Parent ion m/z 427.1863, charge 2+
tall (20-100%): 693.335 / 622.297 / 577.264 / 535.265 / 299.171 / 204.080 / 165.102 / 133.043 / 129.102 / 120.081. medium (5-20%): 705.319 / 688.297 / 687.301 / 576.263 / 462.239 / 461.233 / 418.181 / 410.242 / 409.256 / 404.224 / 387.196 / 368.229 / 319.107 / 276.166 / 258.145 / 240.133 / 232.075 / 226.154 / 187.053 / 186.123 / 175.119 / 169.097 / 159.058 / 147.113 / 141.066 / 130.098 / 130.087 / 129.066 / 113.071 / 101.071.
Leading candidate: C(+57.02)ASMQTR, 99%
Molecular formula: C31H56N12O12S2; Error: -0.2 ppm; Matched intensity: 47%; Observed mass: 852.358 Da; Residues whose order the peaks leave open: none
Ions assigned: 175.12 -> y1 +R, 276.17 -> y2 +T, 404.22 -> y3 +Q, 535.27 -> y4 +M, 622.30 -> y5 +S, 693.34 -> y6 +A, 232.08 -> b2 +C(+57.02)A, 319.11 -> b3 +S, 387.20 -> y3-NH3, 133.04 -> a1, 204.08 -> a2, 418.18 -> precursor-H2O(2+), 101.07 -> imm(Q)

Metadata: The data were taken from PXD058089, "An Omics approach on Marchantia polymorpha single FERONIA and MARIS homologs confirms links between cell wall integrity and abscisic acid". The sample analysed here came from Marchantia polymorpha. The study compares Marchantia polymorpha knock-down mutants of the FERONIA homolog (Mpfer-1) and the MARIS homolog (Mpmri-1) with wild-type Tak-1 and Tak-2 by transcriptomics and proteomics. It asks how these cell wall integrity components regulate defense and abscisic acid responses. Recorded for this sample: run type: fraction series; material: thallus with rhizoids; pooled conditions: Tak-1, Tak-2, Mpfer-1, Mpmri-1; extract: strong cation exchange fractionation; fraction: SCX fraction 5. The peptides come from proteins digested with trypsin. These are HCD spectra acquired on Q Exactive Plus.